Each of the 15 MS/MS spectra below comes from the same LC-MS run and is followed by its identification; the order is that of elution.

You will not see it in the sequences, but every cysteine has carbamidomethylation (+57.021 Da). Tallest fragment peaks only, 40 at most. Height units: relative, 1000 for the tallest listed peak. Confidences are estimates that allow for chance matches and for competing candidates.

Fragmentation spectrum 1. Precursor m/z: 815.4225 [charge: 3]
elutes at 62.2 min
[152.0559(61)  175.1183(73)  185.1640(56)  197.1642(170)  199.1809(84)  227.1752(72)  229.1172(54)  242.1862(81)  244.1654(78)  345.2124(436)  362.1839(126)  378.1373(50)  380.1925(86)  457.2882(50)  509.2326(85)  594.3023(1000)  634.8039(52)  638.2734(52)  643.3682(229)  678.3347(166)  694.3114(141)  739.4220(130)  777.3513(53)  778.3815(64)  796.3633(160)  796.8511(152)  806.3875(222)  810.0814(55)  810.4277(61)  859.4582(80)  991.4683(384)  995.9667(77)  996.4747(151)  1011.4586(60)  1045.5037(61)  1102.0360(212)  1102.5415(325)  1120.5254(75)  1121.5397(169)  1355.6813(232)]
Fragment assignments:
| m/z | ion |
|---|---|
| 345.21 | y3+ |
| 1121.54 | y12+ |
| 1355.68 | y14+ |
| 678.33 | y14++ |
| 806.39 | y18++ |
| 995.97 | y21++ |
| 1045.50 | y22++ |
| 1102.04 | y23++ |
| 242.19 | b2+ |
| 996.47 | y21++ isotope |
| 1102.54 | y23++ isotope |
First choice: KIIVDTYGGAAPHGGGAFSGKDPTK, probability 0.90
Formula: C109H170N30O34; Protein's organism: Ruegeria pomeroyi; Order not fixed by the main ion series: K1-I2, D5-Y7, G8-A11, P12-H13, G14-D22, P23-K25

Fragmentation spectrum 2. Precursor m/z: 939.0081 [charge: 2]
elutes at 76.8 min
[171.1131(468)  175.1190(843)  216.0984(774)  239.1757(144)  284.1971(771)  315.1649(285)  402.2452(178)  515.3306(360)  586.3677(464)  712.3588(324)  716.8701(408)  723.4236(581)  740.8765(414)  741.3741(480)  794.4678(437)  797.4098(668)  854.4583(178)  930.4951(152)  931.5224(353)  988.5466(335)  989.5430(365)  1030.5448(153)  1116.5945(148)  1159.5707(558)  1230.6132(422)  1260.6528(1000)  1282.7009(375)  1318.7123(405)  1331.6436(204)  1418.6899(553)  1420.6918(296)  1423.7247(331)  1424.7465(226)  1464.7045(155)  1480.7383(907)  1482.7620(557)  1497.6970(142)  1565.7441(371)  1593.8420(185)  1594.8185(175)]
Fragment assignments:
| m/z | ion |
|---|---|
| 175.12 | y1+ |
| 402.25 | y3+ |
| 515.33 | y4+ |
| 586.37 | y5+ |
| 723.42 | y6+ |
| 794.47 | y7+ |
| 931.52 | y8+ |
| 988.55 | y9+ |
| 1116.59 | y10+ |
| 1260.65 | y12+ |
| 1423.72 | y13+ |
| 712.36 | y13++ |
| 1480.74 | y14+ |
| 740.88 | y14++ |
| 1593.84 | y15+ |
| 797.41 | y15++ |
| 171.11 | b2+ |
| 284.20 | b3+ |
| 930.50 | precursor-NH3++ |
| 216.10 | SQ internal |
| 741.37 | y14++ isotope |
| 989.54 | y9+ isotope |
First choice: VAILGYGSQGHAHALNLR, probability 0.99
Formula: C83H133N27O23; Protein's organism: Ruegeria pomeroyi; Order not fixed by the main ion series: V1-A2, G7-S8, N16-L17

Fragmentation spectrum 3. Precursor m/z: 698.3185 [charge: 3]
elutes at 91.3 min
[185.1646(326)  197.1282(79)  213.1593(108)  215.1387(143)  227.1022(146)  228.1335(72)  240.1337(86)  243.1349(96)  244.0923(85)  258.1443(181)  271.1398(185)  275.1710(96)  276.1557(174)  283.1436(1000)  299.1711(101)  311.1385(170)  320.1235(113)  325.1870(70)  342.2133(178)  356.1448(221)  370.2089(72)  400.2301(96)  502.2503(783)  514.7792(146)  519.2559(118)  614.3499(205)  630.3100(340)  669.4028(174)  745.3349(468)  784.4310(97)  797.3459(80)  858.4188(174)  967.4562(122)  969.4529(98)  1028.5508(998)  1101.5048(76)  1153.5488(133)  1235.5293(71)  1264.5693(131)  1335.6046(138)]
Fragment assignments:
| m/z | ion |
|---|---|
| 276.16 | y2+ |
| 502.25 | y4+ |
| 630.31 | y6+ |
| 745.33 | y7+ |
| 858.42 | y8+ |
| 1101.50 | y10+ |
| 1264.57 | y11+ |
| 1335.60 | y12+ |
| 311.14 | b2+ |
| 1235.53 | b10+ |
| 258.14 | y2-H2O+ |
| 969.45 | y9-NH3+ |
| 283.14 | a2+ |
| 227.10 | PE internal |
| 244.09 | DQ internal |
| 320.12 | FGD internal |
| 356.14 | PEE internal |
First choice: YFGDFKAYDQIDGAPEEK, probability 0.99
Formula: C96H133N21O32; Protein's organism: Ruegeria pomeroyi; Order not fixed by the main ion series: Y1-F2, G3-K6, D9-Q10, G13-A14, P15-E16, E17-K18

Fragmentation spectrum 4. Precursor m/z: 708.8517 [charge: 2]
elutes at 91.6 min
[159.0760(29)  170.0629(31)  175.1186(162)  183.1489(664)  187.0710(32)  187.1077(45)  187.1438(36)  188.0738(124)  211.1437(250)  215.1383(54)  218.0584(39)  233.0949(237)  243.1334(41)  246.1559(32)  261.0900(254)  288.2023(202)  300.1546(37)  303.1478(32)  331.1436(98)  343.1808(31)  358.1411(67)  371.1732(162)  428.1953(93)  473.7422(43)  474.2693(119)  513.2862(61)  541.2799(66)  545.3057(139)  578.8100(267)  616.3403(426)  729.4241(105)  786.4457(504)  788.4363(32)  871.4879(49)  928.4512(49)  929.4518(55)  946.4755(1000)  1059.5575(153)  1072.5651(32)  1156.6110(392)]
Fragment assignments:
| m/z | ion |
|---|---|
| 175.12 | y1+ |
| 288.20 | y2+ |
| 474.27 | y4+ |
| 545.31 | y5+ |
| 616.34 | y6+ |
| 729.42 | y7+ |
| 786.45 | y8+ |
| 946.48 | y9+ |
| 473.74 | y9++ |
| 1059.56 | y10+ |
| 1156.61 | y11+ |
| 578.81 | y11++ |
| 261.09 | b2+ |
| 358.14 | b3+ |
| 929.45 | y9-NH3+ |
| 233.09 | a2+ |
| 159.08 | GE-CO internal |
| 183.15 | PI-CO internal |
| 187.07 | GE internal |
| 211.14 | PI internal |
| 215.14 | EL-CO internal |
| 218.06 | CG internal |
| 243.13 | EL internal |
| 300.15 | GEL internal |
| 331.14 | ICG internal |
| 371.17 | PIC internal |
| 428.20 | PICG internal |
| 541.28 | PICGI internal |
First choice: MEPICGIAAGELR, probability 0.99
Formula: C59H101N17O19S2; Order not fixed by the main ion series: M1-E2, G10-E11

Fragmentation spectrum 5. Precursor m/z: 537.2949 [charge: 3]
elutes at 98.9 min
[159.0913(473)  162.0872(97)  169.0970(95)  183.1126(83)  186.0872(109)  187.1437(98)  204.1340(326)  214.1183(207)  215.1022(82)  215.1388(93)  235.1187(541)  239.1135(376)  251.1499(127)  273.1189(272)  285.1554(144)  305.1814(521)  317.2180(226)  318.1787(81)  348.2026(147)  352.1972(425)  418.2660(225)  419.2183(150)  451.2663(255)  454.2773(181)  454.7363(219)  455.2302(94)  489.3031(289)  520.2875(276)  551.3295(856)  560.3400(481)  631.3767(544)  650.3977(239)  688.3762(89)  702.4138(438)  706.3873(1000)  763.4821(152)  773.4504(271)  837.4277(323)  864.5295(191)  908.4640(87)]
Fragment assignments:
| m/z | ion |
|---|---|
| 204.13 | y2+ |
| 305.18 | y3+ |
| 418.27 | y4+ |
| 489.30 | y5+ |
| 560.34 | y6+ |
| 631.38 | y7+ |
| 702.41 | y8+ |
| 773.45 | y9+ |
| 239.11 | b2+ |
| 352.20 | b3+ |
| 451.27 | b4+ |
| 318.18 | b6++ |
| 706.39 | b7+ |
| 837.43 | b8+ |
| 419.22 | b8++ |
| 908.46 | b9+ |
| 454.74 | b9++ |
| 520.29 | b5-H2O+ |
| 688.38 | b7-H2O+ |
| 169.10 | PA internal |
| 187.14 | LT-CO internal |
| 214.12 | AAA internal |
| 215.14 | LT internal |
| 251.15 | HL internal |
| 285.16 | AAAA internal |
First choice: THLVSPAMAAAAALTGK, probability 0.99
Formula: C70H120N20O21S; Protein's organism: Ruegeria pomeroyi; Order not fixed by the main ion series: T1-H2, S5-P6, G16-K17

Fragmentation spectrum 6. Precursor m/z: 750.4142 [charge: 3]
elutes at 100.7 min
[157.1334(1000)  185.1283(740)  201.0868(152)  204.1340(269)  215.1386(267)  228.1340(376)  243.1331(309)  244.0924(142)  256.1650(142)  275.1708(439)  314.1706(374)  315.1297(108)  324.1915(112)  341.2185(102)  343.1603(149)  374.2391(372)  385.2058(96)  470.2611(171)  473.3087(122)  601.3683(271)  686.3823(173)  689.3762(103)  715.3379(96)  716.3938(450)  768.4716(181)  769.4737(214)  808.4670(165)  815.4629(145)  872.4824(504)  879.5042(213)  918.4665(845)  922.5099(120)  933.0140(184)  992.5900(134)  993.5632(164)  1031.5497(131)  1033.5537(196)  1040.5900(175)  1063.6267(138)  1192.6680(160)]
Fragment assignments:
| m/z | ion |
|---|---|
| 204.13 | y2+ |
| 275.17 | y3+ |
| 374.24 | y4+ |
| 473.31 | y5+ |
| 601.37 | y7+ |
| 716.39 | y8+ |
| 815.46 | y9+ |
| 872.48 | y10+ |
| 933.01 | y19++ |
| 185.13 | b2+ |
| 314.17 | b3+ |
| 385.21 | b4+ |
| 879.50 | b8+ |
| 992.59 | b9+ |
| 1063.63 | b10+ |
| 1192.67 | b11+ |
| 689.38 | b13++ |
| 157.13 | a2+ |
| 201.09 | EA internal |
| 215.14 | IE-CO internal |
| 228.13 | AGV internal |
| 243.13 | IE internal |
| 244.09 | EN internal |
| 315.13 | AEN internal |
| 341.22 | AVVA internal |
| 343.16 | AGVD internal |
First choice: AIEAPLRQIAENAGVDGAVVAGK, probability 0.99
Formula: C97H165N29O32; Protein's organism: Ruegeria pomeroyi; Order not fixed by the main ion series: A1-I2, P5-Q8, N12-A13, G17-A18, G22-K23

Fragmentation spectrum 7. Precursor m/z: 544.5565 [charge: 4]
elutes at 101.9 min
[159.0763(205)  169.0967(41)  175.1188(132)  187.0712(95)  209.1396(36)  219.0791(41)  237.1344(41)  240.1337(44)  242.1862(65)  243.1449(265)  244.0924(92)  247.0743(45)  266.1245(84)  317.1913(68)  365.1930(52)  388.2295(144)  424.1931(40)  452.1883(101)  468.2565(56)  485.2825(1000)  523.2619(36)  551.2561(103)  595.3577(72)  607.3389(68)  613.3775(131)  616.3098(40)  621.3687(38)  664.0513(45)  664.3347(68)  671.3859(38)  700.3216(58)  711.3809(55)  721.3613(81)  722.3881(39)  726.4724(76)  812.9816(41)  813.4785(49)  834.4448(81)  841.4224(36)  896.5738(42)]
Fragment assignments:
| m/z | ion |
|---|---|
| 175.12 | y1+ |
| 317.19 | y3+ |
| 388.23 | y4+ |
| 485.28 | y5+ |
| 243.14 | y5++ |
| 613.38 | y6+ |
| 896.57 | y9+ |
| 607.34 | y12++ |
| 671.39 | y13++ |
| 812.98 | y16++ |
| 187.07 | b2+ |
| 244.09 | b3+ |
| 452.19 | b5+ |
| 551.26 | b6+ |
| 664.33 | b7+ |
| 721.36 | b8+ |
| 834.44 | b9+ |
| 468.26 | y5-NH3+ |
| 159.08 | a2+ |
| 424.19 | a5+ |
| 523.26 | a6+ |
| 169.10 | PA internal |
| 209.14 | HV-CO internal |
| 219.08 | DM-CO internal |
| 237.13 | HV internal |
| 240.13 | PAA internal |
| 242.19 | LK internal |
| 247.07 | DM internal |
| 266.12 | GAH internal |
| 365.19 | GAHV internal |
| 813.48 | y16++ isotope |
First choice: DAGAHVLGLKDMAGLLKPAAAR, probability 0.99
Formula: C95H163N29O27S; Protein's organism: Ruegeria pomeroyi; Order not fixed by the main ion series: D1-A2, A4-H5, D11-A13, G14-L16

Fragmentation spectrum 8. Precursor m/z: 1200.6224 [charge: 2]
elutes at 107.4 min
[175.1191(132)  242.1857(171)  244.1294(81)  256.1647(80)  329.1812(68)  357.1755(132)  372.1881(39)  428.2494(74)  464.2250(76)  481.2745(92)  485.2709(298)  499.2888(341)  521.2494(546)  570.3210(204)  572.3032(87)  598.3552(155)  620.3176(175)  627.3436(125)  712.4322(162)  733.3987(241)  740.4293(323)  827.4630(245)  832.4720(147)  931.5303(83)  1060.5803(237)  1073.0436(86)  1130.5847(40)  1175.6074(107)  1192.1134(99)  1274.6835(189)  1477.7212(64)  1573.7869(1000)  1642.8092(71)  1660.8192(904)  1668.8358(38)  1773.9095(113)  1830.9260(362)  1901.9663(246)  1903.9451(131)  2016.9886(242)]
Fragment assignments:
| m/z | ion |
|---|---|
| 175.12 | y1+ |
| 464.23 | y4+ |
| 521.25 | y5+ |
| 620.32 | y6+ |
| 733.40 | y7+ |
| 832.47 | y8+ |
| 931.53 | y9+ |
| 1060.58 | y10+ |
| 1175.61 | y11+ |
| 1274.68 | y12+ |
| 1573.79 | y15+ |
| 1660.82 | y16+ |
| 1773.91 | y17+ |
| 1830.93 | y18+ |
| 1901.97 | y19+ |
| 2016.99 | y20+ |
| 1073.04 | y21++ |
| 256.16 | b3+ |
| 499.29 | b5+ |
| 570.32 | b6+ |
| 627.34 | b7+ |
| 740.43 | b8+ |
| 827.46 | b9+ |
| 1642.81 | y16-H2O+ |
| 481.27 | b5-H2O+ |
| 712.43 | a8+ |
| 1192.11 | precursor-NH3++ |
| 242.19 | LK internal |
| 244.13 | KD internal |
| 329.18 | AGIS internal |
| 357.18 | DAGI internal |
| 372.19 | KDAG internal |
| 428.25 | ALKD internal |
First choice: AALKDAGISPSDVDEVVLVGGMTR, probability 0.99
Formula: C102H174N28O36S; Protein's organism: Ruegeria pomeroyi; Order not fixed by the main ion series: A1-L3, P10-D12, G21-T23

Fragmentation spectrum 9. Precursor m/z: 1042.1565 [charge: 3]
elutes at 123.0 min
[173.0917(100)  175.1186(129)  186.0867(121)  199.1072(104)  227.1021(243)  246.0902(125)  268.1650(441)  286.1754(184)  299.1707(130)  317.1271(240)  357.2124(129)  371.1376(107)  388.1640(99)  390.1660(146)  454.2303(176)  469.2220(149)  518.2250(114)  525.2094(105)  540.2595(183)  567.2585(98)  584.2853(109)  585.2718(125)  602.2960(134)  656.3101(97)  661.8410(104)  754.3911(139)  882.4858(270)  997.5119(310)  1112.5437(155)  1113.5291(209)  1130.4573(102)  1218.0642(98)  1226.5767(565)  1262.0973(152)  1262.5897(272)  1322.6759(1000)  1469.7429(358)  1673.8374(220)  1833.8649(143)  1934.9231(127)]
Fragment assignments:
| m/z | ion |
|---|---|
| 175.12 | y1+ |
| 469.22 | y3+ |
| 540.26 | y4+ |
| 754.39 | y6+ |
| 882.49 | y7+ |
| 997.51 | y8+ |
| 1112.54 | y9+ |
| 1322.68 | y11+ |
| 661.84 | y11++ |
| 1469.74 | y12+ |
| 1673.84 | y14+ |
| 1833.86 | y15+ |
| 1934.92 | y16+ |
| 1113.53 | y19++ |
| 1226.58 | y21++ |
| 1262.10 | y22++ |
| 173.09 | b2+ |
| 286.18 | b3+ |
| 357.21 | b4+ |
| 602.30 | b6+ |
| 1218.06 | y21-NH3++ |
| 268.17 | b3-H2O+ |
| 454.23 | b5-NH3+ |
| 584.29 | b6-H2O+ |
| 585.27 | b6-NH3+ |
| 656.31 | b7-NH3+ |
| 186.09 | AN internal |
| 199.11 | PE-CO internal |
| 227.10 | PE internal |
| 246.09 | NM internal |
| 299.17 | IAN internal |
| 317.13 | ANM internal |
| 388.16 | ANMA internal |
| 390.17 | PEY internal |
| 518.23 | PEYGA internal |
| 1262.59 | y22++ isotope |
First choice: ATIANMAPEYGATCGFFPIDDKTLAYMR, probability 0.99
Formula: C139H210N34O42S3; Protein's organism: Ruegeria pomeroyi; Order not fixed by the main ion series: A1-T2, N5-M6, P8-E9, Y10-A12, G15-F16, P18-I19, T23-L24, Y26-M27

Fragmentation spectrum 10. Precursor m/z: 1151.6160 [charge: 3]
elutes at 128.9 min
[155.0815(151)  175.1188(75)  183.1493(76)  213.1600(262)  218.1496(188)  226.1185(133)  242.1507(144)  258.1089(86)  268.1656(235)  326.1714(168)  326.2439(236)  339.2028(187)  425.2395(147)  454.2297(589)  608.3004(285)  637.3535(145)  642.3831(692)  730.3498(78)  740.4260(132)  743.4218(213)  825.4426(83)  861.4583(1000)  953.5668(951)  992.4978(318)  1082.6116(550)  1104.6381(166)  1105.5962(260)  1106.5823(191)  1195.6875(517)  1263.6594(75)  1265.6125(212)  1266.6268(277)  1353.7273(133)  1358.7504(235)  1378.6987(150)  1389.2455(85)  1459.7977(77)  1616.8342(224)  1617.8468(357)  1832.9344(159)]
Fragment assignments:
| m/z | ion |
|---|---|
| 218.15 | y2+ |
| 642.38 | y6+ |
| 743.42 | y7+ |
| 953.57 | y9+ |
| 1082.61 | y10+ |
| 1195.69 | y11+ |
| 1358.75 | y12+ |
| 1459.80 | y13+ |
| 213.16 | b2+ |
| 326.24 | b3+ |
| 740.43 | b7+ |
| 1104.64 | b11-H2O+ |
| 155.08 | PG internal |
| 242.15 | GLA internal |
| 258.11 | ADA internal |
| 268.17 | PGL internal |
| 326.17 | PEV internal |
| 339.20 | PGLA internal |
| 425.24 | PEVV internal |
| 454.23 | PGLAD internal |
| 637.35 | PITPEV internal |
First choice: VILVNSNPATIMTDPGLADATYIEPITPEVVAK, probability 0.90
Formula: C155H254N36O50S; Protein's organism: Ruegeria pomeroyi; Order not fixed by the main ion series: V1-I2, V4-N7, P8-A20, P25-I26, P28-V31, A32-K33

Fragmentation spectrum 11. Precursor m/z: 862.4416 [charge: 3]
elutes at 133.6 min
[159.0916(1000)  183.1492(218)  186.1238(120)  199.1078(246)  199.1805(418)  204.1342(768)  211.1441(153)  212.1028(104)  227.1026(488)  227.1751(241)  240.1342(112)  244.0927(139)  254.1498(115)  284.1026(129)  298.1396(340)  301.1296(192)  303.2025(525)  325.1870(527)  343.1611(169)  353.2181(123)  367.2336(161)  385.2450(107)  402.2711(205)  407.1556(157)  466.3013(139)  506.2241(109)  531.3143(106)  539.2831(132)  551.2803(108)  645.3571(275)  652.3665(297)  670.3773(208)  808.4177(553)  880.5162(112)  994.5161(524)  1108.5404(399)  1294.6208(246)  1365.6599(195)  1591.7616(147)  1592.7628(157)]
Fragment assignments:
| m/z | ion |
|---|---|
| 204.13 | y2+ |
| 303.20 | y3+ |
| 402.27 | y4+ |
| 531.31 | y5+ |
| 645.36 | y6+ |
| 808.42 | y7+ |
| 1108.54 | y9+ |
| 1294.62 | y10+ |
| 1365.66 | y11+ |
| 1591.76 | y13+ |
| 227.18 | b2+ |
| 385.25 | b4+ |
| 670.38 | b7+ |
| 880.52 | b9+ |
| 186.12 | y2-H2O+ |
| 367.23 | b4-H2O+ |
| 466.30 | b5-H2O+ |
| 652.37 | b7-H2O+ |
| 199.18 | a2+ |
| 183.15 | PI-CO internal |
| 199.11 | EP-CO internal |
| 211.14 | PI internal |
| 212.10 | NP internal |
| 227.10 | EP internal |
| 244.09 | NE internal |
| 298.14 | PEA internal |
| 301.13 | WN internal |
| 325.19 | PIN internal |
| 343.16 | NEV internal |
| 407.16 | YNE internal |
| 506.22 | YNEV internal |
| 551.28 | PINPE internal |
| 159.09 | imm. W |
| 1592.76 | y13+ isotope |
First choice: LLGTVGEPINPEAWNWYNEVVGK, probability 0.99
Formula: C120H177N29O35; Protein's organism: Ruegeria pomeroyi; Order not fixed by the main ion series: G3-T4, V5-E7, P8-I9, P11-E12, N15-W16, G22-K23

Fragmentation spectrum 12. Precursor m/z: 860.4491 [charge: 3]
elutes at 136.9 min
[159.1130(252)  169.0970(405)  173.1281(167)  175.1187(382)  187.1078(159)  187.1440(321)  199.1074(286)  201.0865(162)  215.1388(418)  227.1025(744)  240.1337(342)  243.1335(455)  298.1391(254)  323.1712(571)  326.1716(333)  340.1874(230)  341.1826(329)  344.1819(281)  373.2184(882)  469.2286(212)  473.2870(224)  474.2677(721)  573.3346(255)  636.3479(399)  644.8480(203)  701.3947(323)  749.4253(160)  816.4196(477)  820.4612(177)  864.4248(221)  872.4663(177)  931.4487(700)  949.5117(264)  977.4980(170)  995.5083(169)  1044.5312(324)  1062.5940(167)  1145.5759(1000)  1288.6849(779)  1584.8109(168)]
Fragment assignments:
| m/z | ion |
|---|---|
| 175.12 | y1+ |
| 373.22 | y3+ |
| 474.27 | y4+ |
| 573.33 | y5+ |
| 701.39 | y6+ |
| 816.42 | y7+ |
| 931.45 | y8+ |
| 1044.53 | y9+ |
| 1145.58 | y10+ |
| 1584.81 | y15+ |
| 243.13 | b2+ |
| 344.18 | b3+ |
| 995.51 | b8+ |
| 326.17 | b3-H2O+ |
| 977.50 | b8-H2O+ |
| 215.14 | a2+ |
| 169.10 | PA internal |
| 199.11 | TP internal |
| 240.13 | PAA internal |
| 341.18 | PAAT internal |
First choice: LETLFDYLPAATVTLDDQVTPTR, probability 0.99
Formula: C116H183N27O39; Protein's organism: Ruegeria pomeroyi; Order not fixed by the main ion series: L1-E2, L4-L8, P9-V13, P21-T22

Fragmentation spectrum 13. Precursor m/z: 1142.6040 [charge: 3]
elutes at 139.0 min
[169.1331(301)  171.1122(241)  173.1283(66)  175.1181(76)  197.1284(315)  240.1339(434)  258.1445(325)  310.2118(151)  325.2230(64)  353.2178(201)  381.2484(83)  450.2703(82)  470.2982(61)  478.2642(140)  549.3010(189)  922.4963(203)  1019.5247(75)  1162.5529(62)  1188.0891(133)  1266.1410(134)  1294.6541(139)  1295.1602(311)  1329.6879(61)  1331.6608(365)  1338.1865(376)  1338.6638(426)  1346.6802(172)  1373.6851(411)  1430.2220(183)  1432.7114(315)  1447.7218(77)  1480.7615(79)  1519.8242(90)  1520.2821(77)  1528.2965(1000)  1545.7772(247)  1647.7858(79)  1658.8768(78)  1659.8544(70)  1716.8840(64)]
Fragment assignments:
| m/z | ion |
|---|---|
| 175.12 | y1+ |
| 1162.55 | y12+ |
| 922.50 | y18++ |
| 1188.09 | y23++ |
| 1266.14 | y25++ |
| 1294.65 | y26++ |
| 1338.19 | y27++ |
| 1373.69 | y28++ |
| 1430.22 | y29++ |
| 1528.30 | y31++ |
| 171.11 | b2+ |
| 258.14 | b3+ |
| 240.13 | b3-H2O+ |
| 353.22 | b4-H2O+ |
| 450.27 | b5-H2O+ |
| 169.13 | PV-CO internal |
| 197.13 | PV internal |
| 310.21 | IPV internal |
| 381.25 | PVIA internal |
| 1295.16 | y26++ isotope |
First choice: AVSIPVIASGGVSSLEDLIALRDCGASLNGAISGR, probability 0.90
Formula: C145H249N43O50S; Protein's organism: Ruegeria pomeroyi; Order not fixed by the main ion series: A1-V2, P5-V6, G11-V12, S13-D17, L18-D23, C24-G34

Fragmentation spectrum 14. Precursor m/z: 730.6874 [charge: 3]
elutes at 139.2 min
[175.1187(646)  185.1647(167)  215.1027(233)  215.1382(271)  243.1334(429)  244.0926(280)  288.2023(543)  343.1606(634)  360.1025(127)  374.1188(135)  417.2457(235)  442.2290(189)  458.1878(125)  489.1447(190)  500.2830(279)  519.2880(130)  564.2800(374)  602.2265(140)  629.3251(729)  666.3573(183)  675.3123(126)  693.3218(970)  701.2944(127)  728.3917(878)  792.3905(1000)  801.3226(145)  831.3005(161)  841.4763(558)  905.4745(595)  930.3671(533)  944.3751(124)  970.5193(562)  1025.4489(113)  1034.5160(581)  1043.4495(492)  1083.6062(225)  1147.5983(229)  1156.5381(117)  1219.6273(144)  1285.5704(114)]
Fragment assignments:
| m/z | ion |
|---|---|
| 175.12 | y1+ |
| 288.20 | y2+ |
| 417.25 | y3+ |
| 564.28 | y4+ |
| 693.32 | y5+ |
| 792.39 | y6+ |
| 905.47 | y7+ |
| 1034.52 | y8+ |
| 1147.60 | y9+ |
| 215.10 | b2+ |
| 343.16 | b3+ |
| 442.23 | b4+ |
| 801.32 | b7+ |
| 930.37 | b8+ |
| 1043.45 | b9+ |
| 1156.54 | b10+ |
| 1285.57 | b11+ |
| 500.28 | y4-CH4SO+ |
| 629.33 | y5-CH4SO+ |
| 675.31 | y5-H2O+ |
| 728.39 | y6-CH4SO+ |
| 841.48 | y7-CH4SO+ |
| 970.52 | y8-CH4SO+ |
| 1083.61 | y9-CH4SO+ |
| 1025.45 | b9-H2O+ |
| 215.14 | EL-CO internal |
| 243.13 | EL internal |
| 244.09 | DQ internal |
| 360.10 | DDE internal |
| 374.12 | DEE internal |
| 458.19 | DQVD internal |
| 489.14 | DDEE internal |
First choice: VDQVDDEELLELVEM[Oxidation]EIR, probability 0.99
Formula: C92H152N22O37S; Protein's organism: Ruegeria pomeroyi; Order not fixed by the main ion series: V1-D2, D5-E7

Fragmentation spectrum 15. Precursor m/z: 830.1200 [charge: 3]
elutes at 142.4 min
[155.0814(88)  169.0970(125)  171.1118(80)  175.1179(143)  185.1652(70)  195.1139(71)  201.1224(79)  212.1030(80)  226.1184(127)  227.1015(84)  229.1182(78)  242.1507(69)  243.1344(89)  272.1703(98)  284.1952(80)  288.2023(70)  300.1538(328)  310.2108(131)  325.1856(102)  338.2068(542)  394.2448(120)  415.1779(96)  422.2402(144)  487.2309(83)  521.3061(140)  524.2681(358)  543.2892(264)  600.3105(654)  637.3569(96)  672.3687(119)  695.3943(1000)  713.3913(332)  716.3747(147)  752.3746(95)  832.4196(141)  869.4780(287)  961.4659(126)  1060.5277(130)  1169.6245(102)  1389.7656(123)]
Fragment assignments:
| m/z | ion |
|---|---|
| 543.29 | y6+ |
| 600.31 | y7+ |
| 713.39 | y8+ |
| 869.48 | y10+ |
| 1389.77 | y16+ |
| 695.39 | y16++ |
| 338.21 | b3+ |
| 524.27 | b5+ |
| 637.36 | b6+ |
| 752.37 | b7+ |
| 310.21 | a3+ |
| 155.08 | PG internal |
| 171.11 | GL internal |
| 195.11 | PP internal |
| 201.12 | SL internal |
| 212.10 | PN internal |
| 229.12 | LD internal |
| 243.13 | IE internal |
| 300.15 | IEG internal |
| 325.19 | PGGI internal |
| 415.18 | EGLD internal |
| 422.24 | PPGGI internal |
| 521.31 | PPGGIV internal |
First choice: [Gln->pyro-Glu]-QLIEGLDFSLPPGGIVGVIGPNGAGK, probability 0.90
Formula: C114H182N28O34; Protein's organism: Ruegeria pomeroyi; Order not fixed by the main ion series: Q1-I3, E4-G5, F8-L10, P11-V16, G17-V18, P21-K26

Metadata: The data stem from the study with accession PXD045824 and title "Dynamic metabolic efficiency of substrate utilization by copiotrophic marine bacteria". Species in the dataset: Alteromonas macleodii and Ruegeria pomeroyi DSS-3. Sample details: strain: DSS-3; material: cells; medium: acetate. Proteolysis: trypsin. Instrument: Orbitrap Fusion.